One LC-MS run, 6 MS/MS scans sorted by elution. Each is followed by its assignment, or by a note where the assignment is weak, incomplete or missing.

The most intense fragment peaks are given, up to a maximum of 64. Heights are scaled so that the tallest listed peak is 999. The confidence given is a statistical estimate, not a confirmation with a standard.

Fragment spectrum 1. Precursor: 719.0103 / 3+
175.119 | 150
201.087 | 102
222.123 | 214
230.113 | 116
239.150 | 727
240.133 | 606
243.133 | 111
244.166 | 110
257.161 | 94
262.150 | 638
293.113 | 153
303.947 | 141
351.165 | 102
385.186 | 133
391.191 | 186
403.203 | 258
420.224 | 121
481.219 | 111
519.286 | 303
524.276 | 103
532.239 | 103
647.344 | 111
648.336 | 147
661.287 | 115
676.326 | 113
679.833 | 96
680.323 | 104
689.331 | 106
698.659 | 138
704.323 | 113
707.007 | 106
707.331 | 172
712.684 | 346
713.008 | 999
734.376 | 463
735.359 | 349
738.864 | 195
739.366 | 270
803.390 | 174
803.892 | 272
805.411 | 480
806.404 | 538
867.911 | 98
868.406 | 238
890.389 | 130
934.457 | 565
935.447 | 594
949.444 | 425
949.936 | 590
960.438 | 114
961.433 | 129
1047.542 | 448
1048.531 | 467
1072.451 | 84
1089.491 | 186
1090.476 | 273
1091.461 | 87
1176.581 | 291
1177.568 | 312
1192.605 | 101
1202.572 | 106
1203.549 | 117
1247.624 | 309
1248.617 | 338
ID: QKYEETQAELEASQKESR with an M+1 precursor, fairly high
Ions assigned:
175.119 | 150 y1
201.087 | 102 AE internal
222.123 | 214 ?
230.113 | 116 TQ internal
239.150 | 727 b2-H2O
240.133 | 606 b2-NH3
243.133 | 111 EL internal
244.166 | 110 ?
257.161 | 94 b2
262.150 | 638 y2
293.113 | 153 YE internal
303.947 | 141 ?
351.165 | 102 ?
385.186 | 133 ?
391.191 | 186 y3
403.203 | 258 b3-NH3
420.224 | 121 b3
481.219 | 111 b8-NH3++
519.286 | 303 y4
524.276 | 103 y9++
532.239 | 103 b4-NH3
647.344 | 111 y5
648.336 | 147 ?
661.287 | 115 b5-NH3
676.326 | 113 ?
679.833 | 96 y12-NH3++
680.323 | 104 ?
689.331 | 106 ?
698.659 | 138 ?
704.323 | 113 ?
707.007 | 106 ?
707.331 | 172 ?
712.684 | 346 prec-H2O+++
713.008 | 999 prec-NH3+++
734.376 | 463 y6
735.359 | 349 ?
738.864 | 195 y13++
739.366 | 270 y13++ M+1
803.390 | 174 y14++
803.892 | 272 y14++ M+1
805.411 | 480 y7
806.404 | 538 ?
867.911 | 98 y15++
868.406 | 238 y15++ M+1
890.389 | 130 b7-NH3
934.457 | 565 y8
935.447 | 594 ?
949.444 | 425 y16++
949.936 | 590 ?
960.438 | 114 b8-H2O
961.433 | 129 b8-NH3
1047.542 | 448 y9
1048.531 | 467 ?
1072.451 | 84 ?
1089.491 | 186 b9-H2O
1090.476 | 273 b9-NH3
1091.461 | 87 ?
1176.581 | 291 y10
1177.568 | 312 ?
1192.605 | 101 ?
1202.572 | 106 b10-H2O
1203.549 | 117 b10-NH3
1247.624 | 309 y11
1248.617 | 338 y11 M+1

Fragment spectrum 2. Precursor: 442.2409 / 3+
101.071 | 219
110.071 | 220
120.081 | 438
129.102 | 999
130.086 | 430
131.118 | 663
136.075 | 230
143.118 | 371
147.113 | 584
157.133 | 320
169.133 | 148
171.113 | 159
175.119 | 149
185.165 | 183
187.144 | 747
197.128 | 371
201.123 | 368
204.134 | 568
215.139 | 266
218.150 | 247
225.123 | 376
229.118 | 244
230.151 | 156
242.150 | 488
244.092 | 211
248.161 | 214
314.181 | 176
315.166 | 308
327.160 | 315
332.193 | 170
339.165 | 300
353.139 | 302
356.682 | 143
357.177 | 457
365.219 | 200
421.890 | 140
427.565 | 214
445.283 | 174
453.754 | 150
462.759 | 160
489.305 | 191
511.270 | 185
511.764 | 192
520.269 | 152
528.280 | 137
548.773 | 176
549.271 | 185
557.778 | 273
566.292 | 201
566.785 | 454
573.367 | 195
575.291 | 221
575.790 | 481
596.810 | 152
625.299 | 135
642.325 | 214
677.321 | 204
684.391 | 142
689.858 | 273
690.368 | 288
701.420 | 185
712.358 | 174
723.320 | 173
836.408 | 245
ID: LQDLVDKLQTK with an aluminium ion in place of three protons (+23.958 Da); the site is not settled, low
Ions assigned:
101.071 | 219 immonium Q
110.071 | 220 ?
120.081 | 438 ?
129.102 | 999 y1-H2O
130.086 | 430 y1-NH3
131.118 | 663 ?
136.075 | 230 ?
143.118 | 371 ?
147.113 | 584 y1
157.133 | 320 ?
169.133 | 148 ?
171.113 | 159 ?
175.119 | 149 ?
185.165 | 183 ?
187.144 | 747 ?
197.128 | 371 ?
201.123 | 368 ?
204.134 | 568 ?
215.139 | 266 ?
218.150 | 247 ?
225.123 | 376 b2-NH3
229.118 | 244 ?
230.151 | 156 y2-H2O
242.150 | 488 b2
244.092 | 211 ?
248.161 | 214 y2
314.181 | 176 ?
315.166 | 308 ?
327.160 | 315 ?
332.193 | 170 ?
339.165 | 300 ?
353.139 | 302 a3
356.682 | 143 ?
357.177 | 457 ?
365.219 | 200 ?
421.890 | 140 ?
427.565 | 214 ?
445.283 | 174 ?
453.754 | 150 ?
462.759 | 160 ?
489.305 | 191 y4
511.270 | 185 ?
511.764 | 192 ?
520.269 | 152 ?
528.280 | 137 ?
548.773 | 176 ?
549.271 | 185 ?
557.778 | 273 ?
566.292 | 201 ?
566.785 | 454 ?
573.367 | 195 ?
575.291 | 221 ?
575.790 | 481 ?
596.810 | 152 ?
625.299 | 135 ?
642.325 | 214 ?
677.321 | 204 ?
684.391 | 142 ?
689.858 | 273 ?
690.368 | 288 ?
701.420 | 185 ?
712.358 | 174 ?
723.320 | 173 ?
836.408 | 245 b7

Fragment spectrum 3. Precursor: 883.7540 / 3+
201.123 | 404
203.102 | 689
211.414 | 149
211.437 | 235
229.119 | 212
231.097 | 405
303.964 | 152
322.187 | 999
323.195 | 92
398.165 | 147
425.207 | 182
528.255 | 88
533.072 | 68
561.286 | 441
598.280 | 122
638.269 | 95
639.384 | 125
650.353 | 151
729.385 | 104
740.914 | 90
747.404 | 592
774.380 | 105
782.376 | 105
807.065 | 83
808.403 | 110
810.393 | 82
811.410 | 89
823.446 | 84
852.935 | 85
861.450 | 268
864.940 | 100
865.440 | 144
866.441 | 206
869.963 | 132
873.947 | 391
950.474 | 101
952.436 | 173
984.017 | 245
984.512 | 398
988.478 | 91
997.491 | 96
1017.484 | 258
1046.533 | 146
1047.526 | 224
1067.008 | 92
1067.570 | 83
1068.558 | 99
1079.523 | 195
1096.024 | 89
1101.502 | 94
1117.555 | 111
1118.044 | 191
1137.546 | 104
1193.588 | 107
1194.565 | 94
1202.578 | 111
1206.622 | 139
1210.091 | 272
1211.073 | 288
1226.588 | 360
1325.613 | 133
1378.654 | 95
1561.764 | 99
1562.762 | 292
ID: TEGGATVTVKDDQVFSMNPPKYDK + a sodium ion in place of a proton (+21.982 Da) (site open), low
Ions assigned:
201.123 | 404 ?
203.102 | 689 a2
211.414 | 149 ?
211.437 | 235 ?
229.119 | 212 ?
231.097 | 405 b2
303.964 | 152 ?
322.187 | 999 ?
323.195 | 92 ?
398.165 | 147 b5-H2O
425.207 | 182 y3
528.255 | 88 ?
533.072 | 68 ?
561.286 | 441 ?
598.280 | 122 b7-H2O
638.269 | 95 ?
639.384 | 125 ?
650.353 | 151 y5
729.385 | 104 y6-H2O
740.914 | 90 ?
747.404 | 592 y6
774.380 | 105 ?
782.376 | 105 ?
807.065 | 83 y22+++
808.403 | 110 ?
810.393 | 82 ?
811.410 | 89 ?
823.446 | 84 ?
852.935 | 85 ?
861.450 | 268 y7
864.940 | 100 ?
865.440 | 144 ?
866.441 | 206 ?
869.963 | 132 ?
873.947 | 391 ?
950.474 | 101 ?
952.436 | 173 ?
984.017 | 245 ?
984.512 | 398 ?
988.478 | 91 ?
997.491 | 96 ?
1017.484 | 258 y17++
1046.533 | 146 ?
1047.526 | 224 ?
1067.008 | 92 y18++
1067.570 | 83 ?
1068.558 | 99 ?
1079.523 | 195 y9
1096.024 | 89 ?
1101.502 | 94 ?
1117.555 | 111 y19++
1118.044 | 191 ?
1137.546 | 104 ?
1193.588 | 107 ?
1194.565 | 94 b22++
1202.578 | 111 ?
1206.622 | 139 ?
1210.091 | 272 y22++
1211.073 | 288 ?
1226.588 | 360 y10
1325.613 | 133 ?
1378.654 | 95 ?
1561.764 | 99 ?
1562.762 | 292 ?

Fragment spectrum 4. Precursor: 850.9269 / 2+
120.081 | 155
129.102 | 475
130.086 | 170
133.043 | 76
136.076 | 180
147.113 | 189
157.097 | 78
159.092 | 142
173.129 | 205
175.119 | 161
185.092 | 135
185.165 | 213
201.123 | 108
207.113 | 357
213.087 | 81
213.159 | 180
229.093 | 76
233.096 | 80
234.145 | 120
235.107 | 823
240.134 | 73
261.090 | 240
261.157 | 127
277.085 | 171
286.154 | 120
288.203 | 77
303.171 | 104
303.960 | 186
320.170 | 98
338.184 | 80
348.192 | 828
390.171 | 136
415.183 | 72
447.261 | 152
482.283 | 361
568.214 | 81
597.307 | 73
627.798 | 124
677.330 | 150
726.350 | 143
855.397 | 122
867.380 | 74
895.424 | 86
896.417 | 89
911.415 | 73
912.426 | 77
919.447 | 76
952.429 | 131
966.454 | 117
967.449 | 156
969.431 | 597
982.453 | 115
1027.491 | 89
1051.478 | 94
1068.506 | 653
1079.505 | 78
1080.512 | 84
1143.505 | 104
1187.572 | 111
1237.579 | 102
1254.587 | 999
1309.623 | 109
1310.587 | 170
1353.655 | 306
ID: SFLVWVNEEDH[Carbamidomethyl]LR, medium
Ions assigned:
120.081 | 155 immonium F
129.102 | 475 ?
130.086 | 170 ?
133.043 | 76 ?
136.076 | 180 ?
147.113 | 189 ?
157.097 | 78 ?
159.092 | 142 immonium W
173.129 | 205 ?
175.119 | 161 y1
185.092 | 135 ?
185.165 | 213 LV-CO internal
201.123 | 108 ?
207.113 | 357 a2
213.087 | 81 ?
213.159 | 180 LV internal
229.093 | 76 ?
233.096 | 80 ?
234.145 | 120 ?
235.107 | 823 b2
240.134 | 73 ?
261.090 | 240 ?
261.157 | 127 FL internal
277.085 | 171 ?
286.154 | 120 VW internal
288.203 | 77 y2
303.171 | 104 ?
303.960 | 186 ?
320.170 | 98 ?
338.184 | 80 ?
348.192 | 828 b3
390.171 | 136 ?
415.183 | 72 ?
447.261 | 152 b4
482.283 | 361 y3
568.214 | 81 ?
597.307 | 73 y4
627.798 | 124 y9++
677.330 | 150 y10++
726.350 | 143 y5
855.397 | 122 y6
867.380 | 74 ?
895.424 | 86 ?
896.417 | 89 ?
911.415 | 73 ?
912.426 | 77 ?
919.447 | 76 ?
952.429 | 131 ?
966.454 | 117 ?
967.449 | 156 ?
969.431 | 597 y7
982.453 | 115 ?
1027.491 | 89 ?
1051.478 | 94 y8-NH3
1068.506 | 653 y8
1079.505 | 78 ?
1080.512 | 84 ?
1143.505 | 104 ?
1187.572 | 111 ?
1237.579 | 102 ?
1254.587 | 999 y9
1309.623 | 109 ?
1310.587 | 170 ?
1353.655 | 306 y10

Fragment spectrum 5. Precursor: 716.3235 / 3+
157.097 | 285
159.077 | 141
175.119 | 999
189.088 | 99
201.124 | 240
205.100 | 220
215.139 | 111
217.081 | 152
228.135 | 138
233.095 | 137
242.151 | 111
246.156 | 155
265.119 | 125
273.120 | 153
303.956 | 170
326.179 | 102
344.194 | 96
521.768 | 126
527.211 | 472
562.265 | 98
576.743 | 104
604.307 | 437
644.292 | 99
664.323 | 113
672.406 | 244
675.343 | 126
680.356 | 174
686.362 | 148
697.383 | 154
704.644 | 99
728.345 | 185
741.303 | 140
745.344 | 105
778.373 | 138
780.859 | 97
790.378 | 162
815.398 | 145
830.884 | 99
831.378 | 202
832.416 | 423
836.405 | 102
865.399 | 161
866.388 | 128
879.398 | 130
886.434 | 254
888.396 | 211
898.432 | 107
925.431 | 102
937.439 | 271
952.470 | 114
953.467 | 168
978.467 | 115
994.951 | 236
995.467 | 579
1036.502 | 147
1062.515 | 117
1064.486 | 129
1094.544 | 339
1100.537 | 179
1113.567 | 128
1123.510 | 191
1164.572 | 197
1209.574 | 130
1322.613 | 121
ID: GTGGVDTAAVADVYDISNIDR with a calcium ion in place of two protons (+37.947 Da) (unlocalised), low
Ions assigned:
157.097 | 285 ?
159.077 | 141 b2
175.119 | 999 y1
189.088 | 99 ?
201.124 | 240 ?
205.100 | 220 ?
215.139 | 111 ?
217.081 | 152 ?
228.135 | 138 ?
233.095 | 137 ?
242.151 | 111 AAV internal
246.156 | 155 ?
265.119 | 125 ?
273.120 | 153 b4
303.956 | 170 ?
326.179 | 102 ?
344.194 | 96 ?
521.768 | 126 ?
527.211 | 472 ?
562.265 | 98 ?
576.743 | 104 ?
604.307 | 437 y5
644.292 | 99 ?
664.323 | 113 ?
672.406 | 244 ?
675.343 | 126 ?
680.356 | 174 ?
686.362 | 148 ?
697.383 | 154 ?
704.644 | 99 ?
728.345 | 185 ?
741.303 | 140 ?
745.344 | 105 ?
778.373 | 138 ?
780.859 | 97 ?
790.378 | 162 ?
815.398 | 145 y7-NH3
830.884 | 99 ?
831.378 | 202 ?
832.416 | 423 y7
836.405 | 102 ?
865.399 | 161 ?
866.388 | 128 ?
879.398 | 130 ?
886.434 | 254 ?
888.396 | 211 y16++
898.432 | 107 ?
925.431 | 102 ?
937.439 | 271 ?
952.470 | 114 ?
953.467 | 168 ?
978.467 | 115 ?
994.951 | 236 y19++
995.467 | 579 ?
1036.502 | 147 ?
1062.515 | 117 ?
1064.486 | 129 ?
1094.544 | 339 y9
1100.537 | 179 ?
1113.567 | 128 ?
1123.510 | 191 ?
1164.572 | 197 ?
1209.574 | 130 y10
1322.613 | 121 ?

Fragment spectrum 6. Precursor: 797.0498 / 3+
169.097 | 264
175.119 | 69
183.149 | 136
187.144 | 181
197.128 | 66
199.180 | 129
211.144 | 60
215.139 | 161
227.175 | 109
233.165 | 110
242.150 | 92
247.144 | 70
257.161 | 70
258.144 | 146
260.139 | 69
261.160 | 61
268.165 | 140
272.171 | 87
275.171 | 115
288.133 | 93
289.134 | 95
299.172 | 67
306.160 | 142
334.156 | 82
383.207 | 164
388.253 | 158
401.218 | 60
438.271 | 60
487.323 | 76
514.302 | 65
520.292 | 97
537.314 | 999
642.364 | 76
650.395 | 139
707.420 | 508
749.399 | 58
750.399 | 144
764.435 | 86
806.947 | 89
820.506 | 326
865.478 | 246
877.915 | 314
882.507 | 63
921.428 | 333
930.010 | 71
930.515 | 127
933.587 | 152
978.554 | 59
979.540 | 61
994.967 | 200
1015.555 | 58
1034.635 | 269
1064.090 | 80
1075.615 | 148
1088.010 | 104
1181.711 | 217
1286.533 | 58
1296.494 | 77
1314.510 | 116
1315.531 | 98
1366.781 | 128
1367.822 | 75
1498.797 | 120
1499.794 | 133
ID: LTWFSPEDDGGSPITNYVIQK with a sodium ion in place of a proton (+21.982 Da); the site is not settled, fairly high
Ions assigned:
169.097 | 264 ?
175.119 | 69 ?
183.149 | 136 ?
187.144 | 181 a2
197.128 | 66 b2-H2O
199.180 | 129 ?
211.144 | 60 ?
215.139 | 161 b2
227.175 | 109 ?
233.165 | 110 ?
242.150 | 92 ?
247.144 | 70 ?
257.161 | 70 y2-H2O
258.144 | 146 y2-NH3
260.139 | 69 ?
261.160 | 61 ?
268.165 | 140 ?
272.171 | 87 ?
275.171 | 115 y2
288.133 | 93 ?
289.134 | 95 ?
299.172 | 67 ?
306.160 | 142 ?
334.156 | 82 ?
383.207 | 164 b3-H2O
388.253 | 158 y3
401.218 | 60 b3
438.271 | 60 ?
487.323 | 76 y4
514.302 | 65 ?
520.292 | 97 ?
537.314 | 999 ?
642.364 | 76 ?
650.395 | 139 y5
707.420 | 508 ?
749.399 | 58 ?
750.399 | 144 ?
764.435 | 86 y6
806.947 | 89 ?
820.506 | 326 ?
865.478 | 246 y7
877.915 | 314 y16++
882.507 | 63 ?
921.428 | 333 y17++
930.010 | 71 ?
930.515 | 127 ?
933.587 | 152 ?
978.554 | 59 y8
979.540 | 61 ?
994.967 | 200 y18++
1015.555 | 58 ?
1034.635 | 269 ?
1064.090 | 80 ?
1075.615 | 148 y9
1088.010 | 104 y19++
1181.711 | 217 ?
1286.533 | 58 a12
1296.494 | 77 ?
1314.510 | 116 b12
1315.531 | 98 ?
1366.781 | 128 ?
1367.822 | 75 ?
1498.797 | 120 ?
1499.794 | 133 ?

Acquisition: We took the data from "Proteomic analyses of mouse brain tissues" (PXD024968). The origin of the sample is Mus musculus. Digestion protease: trypsin. Fragmentation: HCD; instrument: Q Exactive HF.